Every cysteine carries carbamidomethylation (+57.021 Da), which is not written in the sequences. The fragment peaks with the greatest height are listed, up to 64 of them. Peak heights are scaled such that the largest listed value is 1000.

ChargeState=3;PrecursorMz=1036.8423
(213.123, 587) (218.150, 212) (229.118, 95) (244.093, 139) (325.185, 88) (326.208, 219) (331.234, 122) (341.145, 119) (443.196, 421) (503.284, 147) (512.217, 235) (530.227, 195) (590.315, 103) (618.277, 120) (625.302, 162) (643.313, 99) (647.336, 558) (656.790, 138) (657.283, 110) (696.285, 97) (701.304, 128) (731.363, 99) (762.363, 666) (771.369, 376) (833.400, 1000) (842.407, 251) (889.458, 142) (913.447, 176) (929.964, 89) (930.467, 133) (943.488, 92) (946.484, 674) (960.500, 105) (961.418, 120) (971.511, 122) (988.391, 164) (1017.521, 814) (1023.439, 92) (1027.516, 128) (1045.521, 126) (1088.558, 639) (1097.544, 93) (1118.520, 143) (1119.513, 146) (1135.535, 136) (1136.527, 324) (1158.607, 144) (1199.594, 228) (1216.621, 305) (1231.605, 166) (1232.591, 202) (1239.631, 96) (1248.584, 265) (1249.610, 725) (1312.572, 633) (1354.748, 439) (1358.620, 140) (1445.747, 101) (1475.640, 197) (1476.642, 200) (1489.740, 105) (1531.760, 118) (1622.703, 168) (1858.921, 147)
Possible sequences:
1. FAIEN(+0.98)FADNLLPVMDSLQAALADGSGDIAK via the M+1 peak [0.45]
2. FAIENFADN(+0.98)LLPVMDSLQAALADGSGDIAK via the M+1 peak [0.45]
Organism: Cupriavidus necator
Assignments for the first candidate:
  218.150 y2
  331.234 y3
  503.284 y5
  590.315 y6
  647.336 y7
  762.363 y8
  833.400 y9
  946.484 y10
  1017.521 y11
  1088.558 y12
  1216.621 y13
  1531.760 y16
  1858.921 y19
  929.964 y19^2
  1023.439 b9
  1136.527 b10
  1249.610 b11
  1199.594 y13-NH3
  1118.520 b10-H2O
  1231.605 b11-H2O
  1232.591 b11-NH3
  229.118 int(DI)
  244.093 int(ADG)
  443.196 int(PVMD)
  530.227 int(PVMDS)
  643.313 int(PVMDSL)
  930.467 y19^2 isotope

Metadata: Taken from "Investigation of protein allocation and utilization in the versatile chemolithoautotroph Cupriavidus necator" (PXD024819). Source organism: Cupriavidus necator H16. Recorded for this sample: strain: H16 (DSM 428); genome: GCA_000009285.2; material: whole cells; setting: chemostat steady state; medium: minimal medium, ammonium limitation (fructose carbon source); dilution rate: 0.25 per hour. Protease for the digest: trypsin. Mass spectrometer Q Exactive HF, fragmentation HCD.